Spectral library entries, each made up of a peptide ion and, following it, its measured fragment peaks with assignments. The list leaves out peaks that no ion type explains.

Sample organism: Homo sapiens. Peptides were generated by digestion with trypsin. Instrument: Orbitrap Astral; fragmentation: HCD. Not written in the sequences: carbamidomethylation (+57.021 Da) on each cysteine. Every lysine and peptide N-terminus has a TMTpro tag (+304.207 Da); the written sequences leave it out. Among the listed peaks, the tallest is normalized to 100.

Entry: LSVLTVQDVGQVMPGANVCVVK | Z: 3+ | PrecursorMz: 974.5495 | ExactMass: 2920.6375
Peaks
m/z 550.384, Int. 100 (y2); m/z 818.527, Int. 94 (b5); m/z 451.320, Int. 80 (y1); m/z 244.092, Int. 55 (internal QD); m/z 917.599, Int. 55 (b6); m/z 604.399, Int. 53 (b3); m/z 899.586, Int. 51 (b6-H2O); m/z 800.519, Int. 49 (b5-H2O)
m/z 717.478, Int. 47 (b4); m/z 1247.704, Int. 46 (y9); m/z 1160.689, Int. 38 (b8); m/z 809.480, Int. 28 (y4); m/z 831.956, Int. 24 (y13^2+); m/z 1045.660, Int. 22 (b7); m/z 390.303, Int. 21 (a1); m/z 681.362, Int. 20 (y10-NH3^2+)
m/z 576.401, Int. 18 (a3); m/z 359.175, Int. 18 (internal QVM)
Match confidence: almost certain